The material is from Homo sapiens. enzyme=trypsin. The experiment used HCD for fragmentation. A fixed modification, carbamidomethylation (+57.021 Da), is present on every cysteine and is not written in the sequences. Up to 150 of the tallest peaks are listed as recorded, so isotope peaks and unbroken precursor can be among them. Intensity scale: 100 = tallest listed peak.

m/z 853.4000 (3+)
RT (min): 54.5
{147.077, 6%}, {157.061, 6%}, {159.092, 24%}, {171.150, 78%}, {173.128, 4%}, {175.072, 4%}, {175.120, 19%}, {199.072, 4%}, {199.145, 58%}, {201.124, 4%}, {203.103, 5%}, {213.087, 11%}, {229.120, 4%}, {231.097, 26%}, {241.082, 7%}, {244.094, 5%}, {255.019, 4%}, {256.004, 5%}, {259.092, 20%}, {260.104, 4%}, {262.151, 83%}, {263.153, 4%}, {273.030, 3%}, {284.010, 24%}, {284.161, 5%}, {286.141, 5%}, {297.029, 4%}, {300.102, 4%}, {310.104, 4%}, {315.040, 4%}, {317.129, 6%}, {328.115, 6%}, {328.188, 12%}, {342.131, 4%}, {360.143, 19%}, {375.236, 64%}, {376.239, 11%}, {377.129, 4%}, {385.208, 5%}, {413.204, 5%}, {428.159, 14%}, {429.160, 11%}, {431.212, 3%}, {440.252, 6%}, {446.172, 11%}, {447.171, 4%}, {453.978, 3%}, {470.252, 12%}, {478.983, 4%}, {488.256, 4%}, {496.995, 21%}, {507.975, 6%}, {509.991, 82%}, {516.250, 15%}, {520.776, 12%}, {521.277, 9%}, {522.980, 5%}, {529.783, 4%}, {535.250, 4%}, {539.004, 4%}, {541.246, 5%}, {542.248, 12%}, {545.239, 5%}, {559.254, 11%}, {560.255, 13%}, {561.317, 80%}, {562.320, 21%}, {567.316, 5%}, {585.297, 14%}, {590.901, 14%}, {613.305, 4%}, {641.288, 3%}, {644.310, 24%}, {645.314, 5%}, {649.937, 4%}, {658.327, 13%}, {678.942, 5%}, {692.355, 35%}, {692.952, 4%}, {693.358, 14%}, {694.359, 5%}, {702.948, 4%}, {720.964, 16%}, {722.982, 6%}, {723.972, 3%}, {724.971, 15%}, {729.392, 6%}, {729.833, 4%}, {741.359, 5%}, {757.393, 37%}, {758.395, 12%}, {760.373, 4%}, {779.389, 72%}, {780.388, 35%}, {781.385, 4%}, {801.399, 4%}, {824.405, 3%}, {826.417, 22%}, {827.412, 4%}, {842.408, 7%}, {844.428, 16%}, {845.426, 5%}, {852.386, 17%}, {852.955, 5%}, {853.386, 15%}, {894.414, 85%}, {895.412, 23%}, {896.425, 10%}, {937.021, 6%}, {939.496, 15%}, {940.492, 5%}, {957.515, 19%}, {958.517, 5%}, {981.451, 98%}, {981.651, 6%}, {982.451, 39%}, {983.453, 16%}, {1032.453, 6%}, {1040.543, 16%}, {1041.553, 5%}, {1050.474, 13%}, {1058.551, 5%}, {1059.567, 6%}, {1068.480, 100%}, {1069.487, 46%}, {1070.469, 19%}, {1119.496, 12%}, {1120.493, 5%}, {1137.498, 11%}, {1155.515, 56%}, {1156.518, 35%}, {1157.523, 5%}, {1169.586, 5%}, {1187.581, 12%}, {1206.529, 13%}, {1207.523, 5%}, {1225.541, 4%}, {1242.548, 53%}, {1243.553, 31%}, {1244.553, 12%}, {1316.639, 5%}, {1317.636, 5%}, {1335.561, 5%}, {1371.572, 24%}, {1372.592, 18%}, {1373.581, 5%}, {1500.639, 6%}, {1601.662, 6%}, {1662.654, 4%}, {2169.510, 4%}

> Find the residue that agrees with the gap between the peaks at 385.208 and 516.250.
The match is methionine (M): gap 131.042, residue mass 131.040.

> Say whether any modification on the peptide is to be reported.
None.

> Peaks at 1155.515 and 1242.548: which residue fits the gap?
The step is 87.033; serine (S) has residue mass 87.032 and matches it.

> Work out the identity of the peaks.
- 1068.480: y9
- 981.451: y8
- 894.414: y7
- 262.151: y2
- 561.317: y4
- 171.150: a2
- 779.389: y6
- 375.236: y3
- 199.145: b2
- 1155.515: y10
- 1242.548: y11
- 1069.487: y9 13C
- 982.451: y8 13C
- 757.393: b7
- 1156.518: y10 13C
- 780.388: y6 13C
- 692.355: y5
- 1243.553: y11 13C
- 231.097: internal TE
- 644.310: b6
- 1371.572: y12
- 159.092: W immonium
- 895.412: y7 13C
- 826.417: b8-H2O
- 562.320: y4 13C
- 259.092: internal EE
- 175.120: y1
- 360.143: internal TEE
- 957.515: b9
- 844.428: b8
- 983.453: y8 13C2
- 1040.543: b10-H2O
- 516.250: b5
- 939.496: b9-H2O
- 693.358: y5 13C
- 1050.474: y9-H2O
- 1244.553: y11 13C2
- 1187.581: b11
- 328.188: b3
- 758.395: b7 13C
- 213.087: internal TE-H2O
- 446.172: internal EGMQ
- 1137.498: y10-H2O
- 376.239: y3 13C
- 241.082: internal EE-H2O
- 147.077: internal SS-CO
- 317.129: internal GMQ
- 1601.662: y14
- 157.061: internal SS-H2O
- 1500.639: y13
- 645.314: b6 13C
- 385.208: b4
- 1169.586: b11-H2O
- 1157.523: y10 13C2
- 845.426: b8 13C
- 203.103: internal TE-CO
- 286.141: internal VEG
- 1317.636: b12 13C
- 958.517: b9 13C
- 940.492: b9-H2O 13C
- 1058.551: b10
- 1316.639: b12
- 694.359: y5 13C2
- 1041.553: b10-H2O 13C
- 263.153: y2 13C
- 447.171: internal TEES
- 781.385: y6 13C2
- 201.124: internal LS
- 173.128: internal LS-CO
- 488.256: a5
- 342.131: internal TEE-H2O
- 229.120: internal VE
- 175.072: internal SS
- 260.104: internal MQ
- 377.129: internal SSSD
- 431.212: internal MWL

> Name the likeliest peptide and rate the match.
- VVEGMQLSLTEESSSSDSMWLSR | 99%

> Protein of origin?
Cohesin subunit SA-2 (STAG2, Q8N3U4), residues 1084 to 1106.

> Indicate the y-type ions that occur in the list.
y1, y2, y3, y4, y5, y6, y7, y8, y9, y10, y11, y12, y13 and y14.